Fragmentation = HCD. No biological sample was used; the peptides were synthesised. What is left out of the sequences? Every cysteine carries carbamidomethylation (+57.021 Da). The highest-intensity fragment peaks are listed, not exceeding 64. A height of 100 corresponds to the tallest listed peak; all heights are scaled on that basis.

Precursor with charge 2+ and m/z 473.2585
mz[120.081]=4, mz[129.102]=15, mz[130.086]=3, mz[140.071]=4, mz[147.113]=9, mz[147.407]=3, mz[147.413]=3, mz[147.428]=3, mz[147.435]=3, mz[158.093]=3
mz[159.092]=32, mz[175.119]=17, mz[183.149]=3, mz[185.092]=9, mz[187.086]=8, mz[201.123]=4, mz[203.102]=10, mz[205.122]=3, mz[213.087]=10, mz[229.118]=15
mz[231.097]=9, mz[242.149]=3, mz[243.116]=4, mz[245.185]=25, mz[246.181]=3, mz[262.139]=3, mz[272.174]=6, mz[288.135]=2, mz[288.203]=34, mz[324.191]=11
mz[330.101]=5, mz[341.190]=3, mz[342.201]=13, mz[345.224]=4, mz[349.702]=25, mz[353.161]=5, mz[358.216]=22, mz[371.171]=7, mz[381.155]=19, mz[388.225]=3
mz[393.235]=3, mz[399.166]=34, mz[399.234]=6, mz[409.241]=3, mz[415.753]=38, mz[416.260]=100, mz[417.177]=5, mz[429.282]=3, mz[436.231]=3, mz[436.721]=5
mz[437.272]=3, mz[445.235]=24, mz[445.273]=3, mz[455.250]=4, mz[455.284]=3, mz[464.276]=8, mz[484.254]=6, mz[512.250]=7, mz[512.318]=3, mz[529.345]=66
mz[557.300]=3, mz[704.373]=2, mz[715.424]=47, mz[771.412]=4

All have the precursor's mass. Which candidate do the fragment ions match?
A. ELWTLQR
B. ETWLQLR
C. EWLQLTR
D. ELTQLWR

ETWLQLR, choice B. Matched b and y ion counts: 3 for A, 8 for B, 2 for C and 2 for D.

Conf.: 98%
Fragment ions:
  158.093 y1-NH3
  159.092 imm W
  175.119 y1
  203.102 a2
  213.087 b2-H2O
  231.097 b2
  242.149 int(LQ)
  288.135 int(TW)
  288.203 y2
  349.702 y5-NH3++
  358.216 y5++
  399.166 b3-H2O
  399.234 y3-NH3
  416.260 y3
  417.177 b3
  512.250 b4-H2O
  512.318 y4-NH3
  529.345 y4
  715.424 y5